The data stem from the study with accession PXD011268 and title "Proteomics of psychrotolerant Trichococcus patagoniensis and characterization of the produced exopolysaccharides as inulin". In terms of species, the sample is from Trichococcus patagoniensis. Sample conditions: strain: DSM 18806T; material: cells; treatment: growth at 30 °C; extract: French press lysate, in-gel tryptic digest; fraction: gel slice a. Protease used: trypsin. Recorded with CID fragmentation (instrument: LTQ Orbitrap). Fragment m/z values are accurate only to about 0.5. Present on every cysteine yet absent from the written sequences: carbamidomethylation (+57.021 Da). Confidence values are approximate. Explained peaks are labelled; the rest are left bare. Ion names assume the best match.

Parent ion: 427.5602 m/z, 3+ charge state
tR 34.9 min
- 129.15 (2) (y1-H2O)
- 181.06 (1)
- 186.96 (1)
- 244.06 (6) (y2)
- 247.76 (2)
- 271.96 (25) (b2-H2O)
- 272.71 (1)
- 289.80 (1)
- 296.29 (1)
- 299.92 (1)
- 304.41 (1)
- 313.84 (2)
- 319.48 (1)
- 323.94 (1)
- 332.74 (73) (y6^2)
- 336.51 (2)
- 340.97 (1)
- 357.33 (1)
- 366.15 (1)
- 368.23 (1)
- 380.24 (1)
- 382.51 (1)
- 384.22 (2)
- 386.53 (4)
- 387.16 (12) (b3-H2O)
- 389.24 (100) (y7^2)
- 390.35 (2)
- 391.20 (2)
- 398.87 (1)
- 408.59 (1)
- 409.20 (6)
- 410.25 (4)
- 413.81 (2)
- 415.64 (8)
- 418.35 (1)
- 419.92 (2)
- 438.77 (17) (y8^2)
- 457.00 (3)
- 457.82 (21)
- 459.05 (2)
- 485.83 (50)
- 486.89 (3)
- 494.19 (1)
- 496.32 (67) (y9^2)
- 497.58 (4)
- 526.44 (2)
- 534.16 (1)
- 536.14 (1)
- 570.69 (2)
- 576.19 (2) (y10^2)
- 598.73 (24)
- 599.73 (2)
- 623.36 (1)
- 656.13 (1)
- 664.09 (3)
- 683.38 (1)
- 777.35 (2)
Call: ECDVLGIHLPK (99%)
Calculated mass: 1279.6595 Da
Explained intensity: 62%
Species: Trichococcus patagoniensis
Observed mass: 1279.659 Da
Residues whose order the peaks leave open: G6-L9, P10-K11